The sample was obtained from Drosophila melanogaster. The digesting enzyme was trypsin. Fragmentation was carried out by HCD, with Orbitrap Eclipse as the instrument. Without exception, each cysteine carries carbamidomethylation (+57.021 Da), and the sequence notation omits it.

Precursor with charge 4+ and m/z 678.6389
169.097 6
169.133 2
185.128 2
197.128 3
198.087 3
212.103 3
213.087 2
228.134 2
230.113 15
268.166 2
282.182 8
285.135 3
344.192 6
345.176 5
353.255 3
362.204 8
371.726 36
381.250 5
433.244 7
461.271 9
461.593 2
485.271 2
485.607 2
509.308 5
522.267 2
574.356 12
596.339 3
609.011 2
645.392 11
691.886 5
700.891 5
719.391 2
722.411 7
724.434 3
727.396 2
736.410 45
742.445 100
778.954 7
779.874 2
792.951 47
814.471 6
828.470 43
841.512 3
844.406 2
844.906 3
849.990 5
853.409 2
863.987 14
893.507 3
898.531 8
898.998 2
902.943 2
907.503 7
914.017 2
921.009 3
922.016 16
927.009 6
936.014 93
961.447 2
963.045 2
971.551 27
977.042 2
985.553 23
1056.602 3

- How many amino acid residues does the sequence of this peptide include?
  26 amino acid residues.

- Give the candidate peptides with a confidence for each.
  VNVNQRRYALVSAIAASGVPALVQSK
Certainty: very high

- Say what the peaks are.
  362.204 -> y_3, 461.271 -> y_4, 574.356 -> y_5, 645.392 -> y_6, 742.445 -> y_7, 371.726 -> y_7^2, 841.512 -> y_8, 898.531 -> y_9, 1056.602 -> y_11, 344.192 -> b_8^3, 700.891 -> b_12^2, 736.410 -> b_13^2, 792.951 -> b_14^2, 828.470 -> b_15^2, 863.987 -> b_16^2, 907.503 -> b_17^2, 936.014 -> b_18^2, 345.176 -> y_3-NH3, 724.434 -> y_7-H2O, 914.017 -> y_19-H2O^2, 691.886 -> b_12-H2O^2, 898.998 -> b_17-NH3^2, 927.009 -> b_18-H2O^2, 977.042 -> b_19-NH3^2, 169.097 -> int. PA, 169.133 -> int. VP-CO, 185.128 -> int. AL, 197.128 -> int. VP, 212.103 -> int. AAS-H2O, 228.134 -> int. VQ, 230.113 -> int. AAS, 268.166 -> int. VPA, 282.182 -> int. PAL, 381.250 -> int. VPAL, 509.308 -> int. PALVQ, 596.339 -> int. PALVQS